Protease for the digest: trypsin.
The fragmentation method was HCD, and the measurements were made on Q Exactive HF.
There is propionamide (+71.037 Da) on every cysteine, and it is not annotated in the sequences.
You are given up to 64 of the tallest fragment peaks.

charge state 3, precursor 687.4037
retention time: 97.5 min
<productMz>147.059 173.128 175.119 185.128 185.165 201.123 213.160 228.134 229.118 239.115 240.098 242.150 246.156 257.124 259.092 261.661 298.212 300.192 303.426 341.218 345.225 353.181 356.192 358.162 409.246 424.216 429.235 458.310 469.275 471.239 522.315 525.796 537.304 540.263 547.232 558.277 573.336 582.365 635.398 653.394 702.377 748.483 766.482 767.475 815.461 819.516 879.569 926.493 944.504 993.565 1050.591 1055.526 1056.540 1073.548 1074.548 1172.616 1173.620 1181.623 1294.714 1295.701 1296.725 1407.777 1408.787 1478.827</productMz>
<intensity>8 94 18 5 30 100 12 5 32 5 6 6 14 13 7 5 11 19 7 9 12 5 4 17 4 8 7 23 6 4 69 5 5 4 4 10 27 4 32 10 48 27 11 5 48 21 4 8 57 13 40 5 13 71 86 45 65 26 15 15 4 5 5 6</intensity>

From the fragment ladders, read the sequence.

Precursor at m/z 687.4037 and 3+, hence neutral mass 2059.189 Da.

y ladder, starting at 19.018 for water plus a proton, read from the C-terminus:
y1 175.119: +156.101 = R
y? 522.315: +347.196 = residues not identified by this step
y? 635.398: +113.083 = L/I
y? 748.483: +113.085 = L/I
y? 819.516: +71.033 = A
y? 993.565: +174.049 = C(+71.04)
y? 1050.591: +57.026 = G
y? 1181.623: +131.032 = M
y? 1294.714: +113.091 = L/I
y? 1478.827: +184.113 = a gap that fits A + L/I (order open)
Difference between MH+ and the last y ion: 581.37 = residues not identified by this step

From the N-terminus, the b series, with one proton (1.007) as its origin:
b2 213.160: +212.153 = a gap that fits L/I + V (order open)
b3 341.218: +128.058 = Q
b4 469.275: +128.057 = Q
b5 582.365: +113.090 = L/I
b6 653.394: +71.029 = A
b7 766.482: +113.088 = L/I
b8 879.569: +113.087 = L/I

Putting the steps together: [212.153]QQLALLMGCALL[347.196]R. This is not a full sequence. L = Leu or Ile.

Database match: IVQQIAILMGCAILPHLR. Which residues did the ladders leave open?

- IV: calculated 212.152, observed 212.153
- PHL: calculated 347.196, observed 347.196
Peptide mass: 2059.180 Da (calculated).

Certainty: secure, 99%
Identified fragments:
175.119 y1
185.165 a2
213.160 b2
261.661 y4(2+)
298.212 int(IAI)
341.218 b3
356.192 int(VQQ)
469.275 b4
522.315 y4
525.796 y9(2+)
582.365 b5
635.398 y5
653.394 b6
748.483 y6
766.482 b7
819.516 y7
879.569 b8
993.565 y8
1050.591 y9
1181.623 y10
1294.714 y11
1295.701 b12-NH3
1407.777 y12
1408.787 b13-NH3
1478.827 y13